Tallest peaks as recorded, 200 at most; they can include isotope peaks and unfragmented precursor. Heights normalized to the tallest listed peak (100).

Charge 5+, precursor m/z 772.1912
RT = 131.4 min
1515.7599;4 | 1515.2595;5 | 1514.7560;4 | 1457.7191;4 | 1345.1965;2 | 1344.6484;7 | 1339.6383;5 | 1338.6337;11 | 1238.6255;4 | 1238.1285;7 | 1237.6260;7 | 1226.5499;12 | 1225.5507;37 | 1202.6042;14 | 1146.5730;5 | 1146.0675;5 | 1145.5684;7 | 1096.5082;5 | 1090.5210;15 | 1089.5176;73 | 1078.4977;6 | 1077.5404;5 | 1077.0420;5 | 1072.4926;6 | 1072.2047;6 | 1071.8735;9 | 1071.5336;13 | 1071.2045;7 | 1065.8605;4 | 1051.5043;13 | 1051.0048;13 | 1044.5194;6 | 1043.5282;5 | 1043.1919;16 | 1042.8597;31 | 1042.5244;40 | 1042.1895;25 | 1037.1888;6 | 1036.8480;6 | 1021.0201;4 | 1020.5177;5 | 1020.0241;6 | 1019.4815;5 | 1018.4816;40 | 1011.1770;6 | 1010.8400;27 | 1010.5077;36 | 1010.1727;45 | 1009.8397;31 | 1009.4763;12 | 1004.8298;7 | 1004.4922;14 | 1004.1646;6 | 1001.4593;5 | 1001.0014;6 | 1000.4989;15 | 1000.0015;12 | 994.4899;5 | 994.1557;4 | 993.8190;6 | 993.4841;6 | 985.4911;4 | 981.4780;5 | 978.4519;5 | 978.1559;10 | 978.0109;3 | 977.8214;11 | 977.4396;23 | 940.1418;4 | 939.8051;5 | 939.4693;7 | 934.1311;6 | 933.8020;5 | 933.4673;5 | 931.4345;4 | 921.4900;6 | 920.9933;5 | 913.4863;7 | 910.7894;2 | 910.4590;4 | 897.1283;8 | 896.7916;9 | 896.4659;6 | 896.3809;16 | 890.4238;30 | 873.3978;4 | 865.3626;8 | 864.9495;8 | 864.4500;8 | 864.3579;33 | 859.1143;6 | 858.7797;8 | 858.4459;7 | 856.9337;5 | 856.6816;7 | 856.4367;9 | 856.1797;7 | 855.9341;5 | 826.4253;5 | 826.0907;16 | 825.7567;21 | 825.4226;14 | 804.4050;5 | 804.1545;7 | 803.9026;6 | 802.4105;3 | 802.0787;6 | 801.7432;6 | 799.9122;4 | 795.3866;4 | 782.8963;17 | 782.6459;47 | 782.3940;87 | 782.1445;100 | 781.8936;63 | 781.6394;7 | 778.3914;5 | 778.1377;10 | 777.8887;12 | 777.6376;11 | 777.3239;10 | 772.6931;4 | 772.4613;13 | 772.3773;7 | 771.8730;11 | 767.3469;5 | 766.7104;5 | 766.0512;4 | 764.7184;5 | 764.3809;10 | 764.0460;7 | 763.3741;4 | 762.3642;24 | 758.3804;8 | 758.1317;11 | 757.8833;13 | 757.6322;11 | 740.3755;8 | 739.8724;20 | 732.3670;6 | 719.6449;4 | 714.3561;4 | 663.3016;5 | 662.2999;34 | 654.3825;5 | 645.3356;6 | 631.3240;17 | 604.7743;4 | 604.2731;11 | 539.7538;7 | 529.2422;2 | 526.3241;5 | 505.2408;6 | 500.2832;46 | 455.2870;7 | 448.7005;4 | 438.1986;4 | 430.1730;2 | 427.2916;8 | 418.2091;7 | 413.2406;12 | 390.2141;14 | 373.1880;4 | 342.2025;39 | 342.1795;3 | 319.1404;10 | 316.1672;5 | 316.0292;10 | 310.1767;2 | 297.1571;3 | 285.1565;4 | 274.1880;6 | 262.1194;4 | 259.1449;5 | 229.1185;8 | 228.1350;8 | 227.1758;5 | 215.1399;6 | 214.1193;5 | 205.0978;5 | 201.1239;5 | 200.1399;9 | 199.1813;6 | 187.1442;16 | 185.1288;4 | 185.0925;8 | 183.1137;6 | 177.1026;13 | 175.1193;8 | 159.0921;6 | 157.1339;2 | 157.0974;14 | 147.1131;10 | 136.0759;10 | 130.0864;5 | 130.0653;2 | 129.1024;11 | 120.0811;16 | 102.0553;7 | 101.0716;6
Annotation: immonium Q at 101.0716; immonium E at 102.0553; immonium F at 120.0811; y1-H2O+ at 129.1024; y1-NH3+ at 130.0864; immonium Y at 136.0759; y1+ at 147.1131; immonium W at 159.0921; a2+ at 177.1026; b2+ at 205.0978; b3+ at 262.1194; y2+ at 310.1767; b4+ at 319.1404; a5+ at 390.2141; b5+ at 418.2091; b6-NH3+ at 529.2422; b7+ at 645.3356; b8-H2O+ at 714.3561; b8+ at 732.3670; y17+++ at 764.0460; y17+++ iso1 at 764.3809; y17+++ iso2 at 764.7184; y18+++ at 801.7432; y18+++ iso1 at 802.0787; y18+++ iso2 at 802.4105; y19+++ at 825.4226; y19+++ iso1 at 825.7567; y19+++ iso2 at 826.0907; y19+++ iso3 at 826.4253; y20+++ at 858.4459; y20+++ iso1 at 858.7797; y20+++ iso2 at 859.1143; y21+++ at 896.4659; b25+++ at 939.4693; b25+++ iso1 at 939.8051; b25+++ iso2 at 940.1418; y24+++ at 1009.8397; y24+++ iso1 at 1010.1727; y24+++ iso2 at 1010.5077; y24+++ iso3 at 1010.8400; y15++ at 1020.0241; y15++ iso1 at 1020.5177; y15++ iso2 at 1021.0201; y25+++ at 1042.1895; y25+++ iso1 at 1042.5244; y25+++ iso2 at 1042.8597; y25+++ iso3 at 1043.1919; y26+++ at 1071.2045; y26+++ iso1 at 1071.5336; y26+++ iso2 at 1071.8735; y26+++ iso3 at 1072.2047; y16++ at 1077.0420; y16++ iso1 at 1077.5404; y17++ at 1145.5684; y17++ iso1 at 1146.0675; y17++ iso2 at 1146.5730; y19++ at 1237.6260; y19++ iso1 at 1238.1285; y19++ iso2 at 1238.6255
Putative IDs:
1. GFGGVQVSPPNENVAIHNPFRPWWERYQPVSYK as its M+1 isotope (highly likely)
Modifications: none
Monoisotopic mass: 3854.9070 Da
Explained intensity: 28%
Cleavages seen: 17 of 32
Observed mass: 3855.920 Da (M+1 peak)

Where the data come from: The sample under study is from Homo sapiens. The sample: material: stimulated saliva; extract: LysC and trypsin digest; method: nano-LC C18 reversed phase, Q Exactive HF, top12 DDA HCD. Cleavage enzyme: trypsin. Fragment ions were generated by HCD.